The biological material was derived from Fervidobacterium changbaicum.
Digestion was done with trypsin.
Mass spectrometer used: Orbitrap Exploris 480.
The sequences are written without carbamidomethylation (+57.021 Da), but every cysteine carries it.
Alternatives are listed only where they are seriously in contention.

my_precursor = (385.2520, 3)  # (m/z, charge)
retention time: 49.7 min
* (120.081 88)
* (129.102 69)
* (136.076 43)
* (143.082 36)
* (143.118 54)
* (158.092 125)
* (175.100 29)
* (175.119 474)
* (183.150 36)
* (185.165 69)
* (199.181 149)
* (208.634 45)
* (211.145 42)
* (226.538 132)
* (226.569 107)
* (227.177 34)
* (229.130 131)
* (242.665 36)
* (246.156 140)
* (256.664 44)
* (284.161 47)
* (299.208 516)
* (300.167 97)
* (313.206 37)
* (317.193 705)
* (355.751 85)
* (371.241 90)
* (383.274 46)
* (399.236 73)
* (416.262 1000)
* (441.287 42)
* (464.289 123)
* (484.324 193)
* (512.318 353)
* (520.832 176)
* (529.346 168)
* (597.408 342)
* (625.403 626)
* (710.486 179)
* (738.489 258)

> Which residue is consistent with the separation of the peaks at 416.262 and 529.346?
That is a gap of 113.084, so it matches leucine or isoleucine (L/I) (residue mass 113.084).

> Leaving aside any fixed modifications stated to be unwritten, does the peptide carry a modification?
Nope.

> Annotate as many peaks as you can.
175.12 -> y1 +R | 246.16 -> y2 +A | 317.19 -> y3 +A | 416.26 -> y4 +V | 208.63 -> y4++ | 529.35 -> y5 +I | 464.29 -> y8++ +REI | 520.83 -> y9++ +I | 227.18 -> b2 +LI | 383.27 -> b3 +R | 512.32 -> b4 +E | 256.66 -> b4++ | 625.40 -> b5 +I | 313.21 -> b5++ | 738.49 -> b6 +I | 158.09 -> y1-NH3 | 229.13 -> y2-NH3 | 300.17 -> y3-NH3 | 399.24 -> y4-NH3 | 199.18 -> a2 | 484.32 -> a4 | 597.41 -> a5 | 143.08 -> int AA

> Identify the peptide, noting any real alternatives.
{"LIREIIVAAR": "near certain"}